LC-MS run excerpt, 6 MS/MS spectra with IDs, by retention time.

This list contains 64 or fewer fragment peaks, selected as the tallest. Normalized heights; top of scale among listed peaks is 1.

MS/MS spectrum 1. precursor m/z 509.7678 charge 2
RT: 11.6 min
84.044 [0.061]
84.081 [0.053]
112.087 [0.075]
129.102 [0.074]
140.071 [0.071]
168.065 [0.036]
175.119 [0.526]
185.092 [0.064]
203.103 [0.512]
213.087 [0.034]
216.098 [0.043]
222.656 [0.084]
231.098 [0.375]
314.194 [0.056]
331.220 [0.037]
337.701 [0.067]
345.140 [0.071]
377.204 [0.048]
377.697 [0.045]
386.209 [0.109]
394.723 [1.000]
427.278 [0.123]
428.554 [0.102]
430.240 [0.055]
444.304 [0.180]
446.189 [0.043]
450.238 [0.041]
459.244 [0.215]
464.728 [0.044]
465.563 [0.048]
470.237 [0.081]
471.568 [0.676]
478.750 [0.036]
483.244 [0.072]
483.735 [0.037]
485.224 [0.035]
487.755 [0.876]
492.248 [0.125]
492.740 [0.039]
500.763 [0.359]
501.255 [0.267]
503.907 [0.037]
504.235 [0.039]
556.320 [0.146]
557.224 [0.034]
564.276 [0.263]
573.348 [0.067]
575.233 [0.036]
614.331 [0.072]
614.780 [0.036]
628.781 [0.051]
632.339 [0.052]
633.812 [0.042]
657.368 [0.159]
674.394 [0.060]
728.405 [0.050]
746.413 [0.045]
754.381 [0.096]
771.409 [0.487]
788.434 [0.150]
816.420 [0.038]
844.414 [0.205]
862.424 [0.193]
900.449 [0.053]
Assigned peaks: 175.119 = y(1) +R, 331.220 = y(2) +R, 444.304 = y(3) +I, 573.348 = y(4) +E, 674.394 = y(5) +T, 337.701 = y(5)^2+, 788.434 = y(6) +N, 394.723 = y(6)^2+, 459.244 = y(7)^2+ +E, 231.098 = b(2) +TE, 345.140 = b(3) +N, 446.189 = b(4) +T, 575.233 = b(5) +E, 844.414 = b(7) +IR, 314.194 = y(2)-17, 427.278 = y(3)-17, 556.320 = y(4)-17, 657.368 = y(5)-17, 771.409 = y(6)-17, 386.209 = y(6)-17^2+, 900.449 = y(7)-17, 450.238 = y(7)-18^2+, 213.087 = b(2)-18, 557.224 = b(5)-18, 203.103 = a(2), 816.420 = a(7), 500.763 = parent-18^2+, 501.255 = parent-17^2+, 216.098 = int. NT, 84.044 = Imm-E-18, 112.087 = Imm-R-17
Ranking: {"TENTEIRR": 0.99}

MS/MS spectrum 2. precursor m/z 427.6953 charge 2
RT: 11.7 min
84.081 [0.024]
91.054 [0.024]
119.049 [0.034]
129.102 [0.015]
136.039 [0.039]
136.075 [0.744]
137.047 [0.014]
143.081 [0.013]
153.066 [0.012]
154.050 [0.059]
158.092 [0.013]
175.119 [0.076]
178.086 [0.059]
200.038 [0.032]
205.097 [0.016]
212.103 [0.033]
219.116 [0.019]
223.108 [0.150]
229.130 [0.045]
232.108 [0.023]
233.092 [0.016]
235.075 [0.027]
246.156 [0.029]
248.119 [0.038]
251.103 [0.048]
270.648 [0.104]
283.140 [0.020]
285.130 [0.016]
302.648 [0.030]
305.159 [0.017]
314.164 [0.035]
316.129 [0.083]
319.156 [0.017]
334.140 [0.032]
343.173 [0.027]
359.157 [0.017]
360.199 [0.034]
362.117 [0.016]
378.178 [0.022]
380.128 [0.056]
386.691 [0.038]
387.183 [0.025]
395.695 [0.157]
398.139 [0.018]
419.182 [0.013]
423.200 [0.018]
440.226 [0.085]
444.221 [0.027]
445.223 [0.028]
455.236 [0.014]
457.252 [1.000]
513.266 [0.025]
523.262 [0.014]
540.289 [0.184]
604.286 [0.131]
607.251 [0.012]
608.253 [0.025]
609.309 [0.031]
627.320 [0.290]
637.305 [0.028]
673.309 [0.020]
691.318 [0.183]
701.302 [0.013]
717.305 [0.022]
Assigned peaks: 175.119 = y(1) +R, 246.156 = y(2) +A, 360.199 = y(3) +N, 457.252 = y(4) +P, 229.130 = y(4)^2+, 604.286 = y(5) +M[Oxidation], 302.648 = y(5)^2+, 691.318 = y(6) +S, 251.103 = b(2) +YS, 398.139 = b(3) +M[Oxidation], 158.092 = y(1)-17, 343.173 = y(3)-17, 440.226 = y(4)-17, 540.289 = y(5)-64, 270.648 = y(5)-64^2+, 627.320 = y(6)-64, 673.309 = y(6)-18, 233.092 = b(2)-18, 334.140 = b(3)-64, 380.128 = b(3)-18, 223.108 = a(2), 395.695 = parent-64^2+, 419.182 = parent-17^2+, 212.103 = int. PN, 235.075 = int. SM[Oxidation], 283.140 = int. PNA, 136.075 = Imm-Y
Ranking: {"YSM[Oxidation]PNAR": 0.99}

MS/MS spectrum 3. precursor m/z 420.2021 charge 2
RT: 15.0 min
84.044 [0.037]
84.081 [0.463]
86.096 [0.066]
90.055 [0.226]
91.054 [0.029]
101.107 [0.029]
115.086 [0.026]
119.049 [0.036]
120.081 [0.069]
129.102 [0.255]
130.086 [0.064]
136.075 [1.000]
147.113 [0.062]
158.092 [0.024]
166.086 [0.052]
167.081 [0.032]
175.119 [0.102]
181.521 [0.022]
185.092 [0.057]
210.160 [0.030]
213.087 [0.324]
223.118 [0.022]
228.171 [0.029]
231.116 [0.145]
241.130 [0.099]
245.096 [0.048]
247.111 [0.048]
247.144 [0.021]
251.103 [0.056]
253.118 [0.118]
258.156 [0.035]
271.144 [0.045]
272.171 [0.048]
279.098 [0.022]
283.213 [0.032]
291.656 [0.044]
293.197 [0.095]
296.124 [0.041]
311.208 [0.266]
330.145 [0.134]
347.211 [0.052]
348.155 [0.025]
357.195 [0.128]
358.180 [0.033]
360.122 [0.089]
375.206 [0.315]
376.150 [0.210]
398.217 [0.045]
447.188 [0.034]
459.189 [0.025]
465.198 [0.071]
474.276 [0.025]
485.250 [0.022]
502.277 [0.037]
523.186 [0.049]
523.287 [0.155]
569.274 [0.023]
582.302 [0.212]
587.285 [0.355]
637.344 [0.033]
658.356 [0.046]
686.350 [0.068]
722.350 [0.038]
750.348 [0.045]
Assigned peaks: 90.055 = y(1) +A, 253.118 = y(2) +Y, 465.198 = y(4) +PD, 228.171 = b(2) +KV, 375.206 = b(3) +M[Oxidation], 587.285 = b(5) +PD, 750.348 = b(6) +Y, 447.188 = y(4)-18, 210.160 = b(2)-18, 311.208 = b(3)-64, 357.195 = b(3)-18, 358.180 = b(3)-17, 523.287 = b(5)-64, 569.274 = b(5)-18, 686.350 = b(6)-64, 101.107 = a(1), 347.211 = a(3), 722.350 = a(6), 360.122 = int. M[Oxidation]PD, 376.150 = int. PDY, 459.189 = int. VM[Oxidation]PD, 523.186 = int. M[Oxidation]PDY, 84.081 = Imm-K-17, 136.075 = Imm-Y
Ranking: {"KVM[Oxidation]PDYA": 0.99}

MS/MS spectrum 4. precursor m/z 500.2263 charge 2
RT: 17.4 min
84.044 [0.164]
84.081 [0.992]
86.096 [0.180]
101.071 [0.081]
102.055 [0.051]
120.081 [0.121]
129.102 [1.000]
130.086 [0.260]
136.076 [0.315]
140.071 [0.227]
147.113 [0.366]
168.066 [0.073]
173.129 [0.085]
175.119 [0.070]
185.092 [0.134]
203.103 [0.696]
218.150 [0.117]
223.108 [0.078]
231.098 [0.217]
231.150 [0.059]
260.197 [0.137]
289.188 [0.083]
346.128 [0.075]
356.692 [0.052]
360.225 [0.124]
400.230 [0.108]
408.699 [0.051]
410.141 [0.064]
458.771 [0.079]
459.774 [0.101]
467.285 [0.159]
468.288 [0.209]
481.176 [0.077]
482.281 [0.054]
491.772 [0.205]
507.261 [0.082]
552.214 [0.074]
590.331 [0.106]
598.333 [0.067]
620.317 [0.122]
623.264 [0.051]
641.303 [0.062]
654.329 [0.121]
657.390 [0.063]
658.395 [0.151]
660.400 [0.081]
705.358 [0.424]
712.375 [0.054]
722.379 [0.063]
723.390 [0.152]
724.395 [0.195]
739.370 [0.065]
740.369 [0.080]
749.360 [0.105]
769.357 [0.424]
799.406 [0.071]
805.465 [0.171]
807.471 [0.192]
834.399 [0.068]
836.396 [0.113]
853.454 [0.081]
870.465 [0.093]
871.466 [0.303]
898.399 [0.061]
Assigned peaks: 147.113 = y(1) +K, 218.150 = y(2) +A, 289.188 = y(3) +A, 360.225 = y(4) +A, 507.261 = y(5) +M[Oxidation], 654.329 = y(6) +F, 769.357 = y(7) +D, 898.399 = y(8) +E, 231.098 = b(2) +TE, 346.128 = b(3) +D, 129.102 = y(1)-18, 130.086 = y(1)-17, 590.331 = y(6)-64, 705.358 = y(7)-64, 834.399 = y(8)-64, 203.103 = a(2), 410.141 = int. DFM[Oxidation], 481.176 = int. DFM[Oxidation]A, 84.044 = Imm-E-18, 84.081 = Imm-K-17, 102.055 = Imm-E, 120.081 = Imm-F
Ranking: {"TEDFM[Oxidation]AAAK": 0.99}

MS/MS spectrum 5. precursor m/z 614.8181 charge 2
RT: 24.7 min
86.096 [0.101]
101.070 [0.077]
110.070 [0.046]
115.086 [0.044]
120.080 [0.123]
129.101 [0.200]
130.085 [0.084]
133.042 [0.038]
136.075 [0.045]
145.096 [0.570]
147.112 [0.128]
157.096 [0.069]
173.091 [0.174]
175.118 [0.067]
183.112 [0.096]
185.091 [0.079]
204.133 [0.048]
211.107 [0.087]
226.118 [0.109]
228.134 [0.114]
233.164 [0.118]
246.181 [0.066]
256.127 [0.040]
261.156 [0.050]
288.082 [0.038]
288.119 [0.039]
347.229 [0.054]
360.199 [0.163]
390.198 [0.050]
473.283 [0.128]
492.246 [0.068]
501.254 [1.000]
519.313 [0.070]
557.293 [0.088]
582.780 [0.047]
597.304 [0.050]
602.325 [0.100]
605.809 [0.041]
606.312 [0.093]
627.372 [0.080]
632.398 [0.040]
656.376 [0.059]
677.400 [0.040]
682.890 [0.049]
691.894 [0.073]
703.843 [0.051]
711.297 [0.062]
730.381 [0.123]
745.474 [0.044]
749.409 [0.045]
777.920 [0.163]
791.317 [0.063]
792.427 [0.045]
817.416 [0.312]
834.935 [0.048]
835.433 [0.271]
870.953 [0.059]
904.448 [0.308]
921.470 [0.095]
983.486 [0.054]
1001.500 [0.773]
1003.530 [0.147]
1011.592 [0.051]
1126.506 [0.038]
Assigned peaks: 175.118 = y(1) +R, 360.199 = y(4) +GGA, 473.283 = y(5) +L, 602.325 = y(6) +E, 730.381 = y(7) +Q, 817.416 = y(8) +S, 904.448 = y(9) +S, 1001.500 = y(10) +P, 501.254 = y(10)^2+, 228.134 = b(2) +LN, 983.486 = b(10), 492.246 = y(10)-18^2+, 211.107 = b(2)-17, 605.809 = parent-18^2+, 157.096 = int. PS-28, 185.091 = int. PS, 86.096 = Imm-L/I, 101.070 = Imm-Q
Ranking: {"LNPSSQELGGAR": 0.99}
Apparently also in the isolation window: TADGDEGGKHQLITATVK, 3+, precursor 614.32. Ions: 147.112 = y(1), 173.091 = b(2), 246.181 = y(2), 288.119 = b(3), 347.229 = y(3), 519.313 = y(5), 632.398 = y(6)

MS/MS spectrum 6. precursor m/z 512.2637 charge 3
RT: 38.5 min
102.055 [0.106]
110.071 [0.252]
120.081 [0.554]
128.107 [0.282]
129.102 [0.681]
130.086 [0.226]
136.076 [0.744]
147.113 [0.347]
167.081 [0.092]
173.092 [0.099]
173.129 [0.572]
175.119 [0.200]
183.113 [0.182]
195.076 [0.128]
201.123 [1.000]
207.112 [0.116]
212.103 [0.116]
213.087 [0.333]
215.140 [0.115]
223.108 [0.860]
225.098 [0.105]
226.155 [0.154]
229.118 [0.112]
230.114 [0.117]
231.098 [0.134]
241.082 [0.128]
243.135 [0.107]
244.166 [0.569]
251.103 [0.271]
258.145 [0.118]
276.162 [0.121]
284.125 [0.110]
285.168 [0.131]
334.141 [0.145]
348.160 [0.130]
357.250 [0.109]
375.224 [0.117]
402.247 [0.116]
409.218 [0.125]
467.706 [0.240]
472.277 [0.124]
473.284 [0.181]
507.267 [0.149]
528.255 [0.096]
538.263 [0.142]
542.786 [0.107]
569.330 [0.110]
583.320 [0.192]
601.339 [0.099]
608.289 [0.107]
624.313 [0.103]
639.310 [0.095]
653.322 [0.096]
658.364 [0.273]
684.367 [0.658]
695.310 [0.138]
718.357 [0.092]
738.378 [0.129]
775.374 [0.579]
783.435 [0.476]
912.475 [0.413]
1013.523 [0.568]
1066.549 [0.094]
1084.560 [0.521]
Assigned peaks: 147.113 = y(1) +K, 375.224 = y(3) +VE, 583.320 = y(5) +AH, 684.367 = y(6) +T, 783.435 = y(7) +V, 912.475 = y(8) +E, 1013.523 = y(9) +T, 507.267 = y(9)^2+, 1084.560 = y(10) +A, 542.786 = y(10)^2+, 624.313 = y(11)^2+ +Y, 718.357 = y(13)^2+ +TS, 201.123 = b(2) +VT, 129.102 = y(1)-18, 130.086 = y(1)-17, 258.145 = y(2)-18, 1066.549 = y(10)-18, 183.113 = b(2)-18, 173.129 = a(2), 173.092 = int. AT, 213.087 = int. TE-18, 223.108 = int. SY-28, 229.118 = int. EV, 231.098 = int. TE, 251.103 = int. SY, 409.218 = int. VTAH, 102.055 = Imm-E, 110.071 = Imm-H, 136.076 = Imm-Y
Ranking: {"VTSYATEVTAHVEK": 0.99}

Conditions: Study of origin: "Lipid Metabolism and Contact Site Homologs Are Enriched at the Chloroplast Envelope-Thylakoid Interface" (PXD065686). Sample organism: Lathyrus oleraceus. Conditions of this sample: material: chloroplast membrane fraction; extract: sucrose gradient membrane fraction, in-gel tryptic digest. Enzyme used for proteolysis: trypsin. The instrument was Orbitrap Eclipse.